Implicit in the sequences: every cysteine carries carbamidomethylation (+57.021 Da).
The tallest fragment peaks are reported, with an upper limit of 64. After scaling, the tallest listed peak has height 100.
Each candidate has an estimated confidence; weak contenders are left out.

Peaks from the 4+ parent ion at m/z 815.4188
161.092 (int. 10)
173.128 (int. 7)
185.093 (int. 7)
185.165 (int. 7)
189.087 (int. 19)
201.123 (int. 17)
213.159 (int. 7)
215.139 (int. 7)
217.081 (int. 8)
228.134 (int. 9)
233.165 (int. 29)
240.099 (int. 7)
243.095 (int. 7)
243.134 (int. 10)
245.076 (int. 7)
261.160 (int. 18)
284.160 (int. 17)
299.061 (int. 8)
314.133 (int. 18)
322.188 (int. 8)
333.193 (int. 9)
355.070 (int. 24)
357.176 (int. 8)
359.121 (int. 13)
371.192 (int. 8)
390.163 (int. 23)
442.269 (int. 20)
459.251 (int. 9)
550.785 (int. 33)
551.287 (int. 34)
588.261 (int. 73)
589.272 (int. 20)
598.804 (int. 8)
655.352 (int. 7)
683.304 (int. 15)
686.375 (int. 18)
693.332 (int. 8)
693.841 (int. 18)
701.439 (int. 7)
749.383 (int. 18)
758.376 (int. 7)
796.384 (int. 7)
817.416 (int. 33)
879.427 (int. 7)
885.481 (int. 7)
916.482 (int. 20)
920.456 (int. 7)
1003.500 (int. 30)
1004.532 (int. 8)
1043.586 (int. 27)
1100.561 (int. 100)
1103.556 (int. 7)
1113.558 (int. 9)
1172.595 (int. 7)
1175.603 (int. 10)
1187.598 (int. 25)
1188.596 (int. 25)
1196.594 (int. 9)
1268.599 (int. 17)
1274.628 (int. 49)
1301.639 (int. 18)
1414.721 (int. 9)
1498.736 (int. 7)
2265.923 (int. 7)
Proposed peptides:
- TSLGFISTHDLELTVLEQSSPSVMNLHFR, 99%
PTMs: none; Theoretical neutral mass: 3257.6391 Da; Error: +2.2 ppm; Bonds covered: 14 of 28; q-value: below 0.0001; Protein's organism: Bdellovibrio bacteriovorus; Observed mass: 3257.646 Da
Fragment assignments: a2 161.092; int. SL-CO 173.128; int. SP 185.093; int. VL-CO 185.165; b2 189.087; int. SL 201.123; int. VL 213.159; int. LT 215.139; int. NL 228.134; int. FI-CO 233.165; int. LE 243.134; int. FI 261.160; b3-H2O 284.160; y2 322.188; int. LEQ 371.192; y3 459.251; y9 2+ 550.785; y9 2+ isotope 551.287; y5 686.375; y12-NH3 2+ 693.332; b14-H2O 2+ 749.383; b14 2+ 758.376; y6 817.416; y7 916.482; y8 1003.500; y9 1100.561; b11 1172.595; y10 1187.598; y10 isotope 1188.596; y11 1274.628; b12 1301.639; b13 1414.721

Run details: Experimental condition: organism: Bdellovibrio bacteriovorus; material: cells; extract: whole cell extract; method: Q Exactive, HCD, 120 min gradient. Proteins were proteolysed with trypsin. Note that fragmentation was by HCD.